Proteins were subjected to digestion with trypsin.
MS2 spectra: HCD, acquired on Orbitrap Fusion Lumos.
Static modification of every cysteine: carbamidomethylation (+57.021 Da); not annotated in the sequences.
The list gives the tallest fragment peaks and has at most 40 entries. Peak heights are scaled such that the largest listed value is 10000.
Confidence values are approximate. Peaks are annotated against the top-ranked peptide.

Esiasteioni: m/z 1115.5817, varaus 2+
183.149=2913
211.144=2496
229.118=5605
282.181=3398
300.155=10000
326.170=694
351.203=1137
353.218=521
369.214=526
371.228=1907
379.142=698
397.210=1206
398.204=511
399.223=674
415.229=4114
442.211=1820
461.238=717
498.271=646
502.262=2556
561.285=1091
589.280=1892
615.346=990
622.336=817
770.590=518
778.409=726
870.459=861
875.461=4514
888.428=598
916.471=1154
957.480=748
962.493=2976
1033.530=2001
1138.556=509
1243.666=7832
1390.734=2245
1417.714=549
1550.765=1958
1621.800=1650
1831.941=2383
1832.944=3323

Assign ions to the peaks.
415.229,y4
502.262,y5 +S
615.346,y6 +L
778.409,y7 +Y
875.461,y8 +P
962.493,y9 +S
1033.530,y10 +A
1243.666,y12 +PL
622.336,y12^2
1390.734,y13 +F
1550.765,y14 +C
1621.800,y15 +A
1831.941,y17 +PI
916.471,y17^2
229.118,b2 +ID
300.155,b3 +A
399.223,b4 +V
398.204,y4-NH3
371.228,a4
183.149,internal-PI-CO
211.144,internal-PI
282.181,internal-PIA
369.214,internal-PLAS
379.142,internal-ACF
442.211,internal-PIAC
461.238,internal-SPYL
589.280,internal-PIACF
1832.944,y17 iso1

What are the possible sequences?
IDAVPIACFPLASPYLSPNGK (99%)

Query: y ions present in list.
y4, y5, y6, y7, y8, y9, y10, y12, y13, y14, y15 and y17.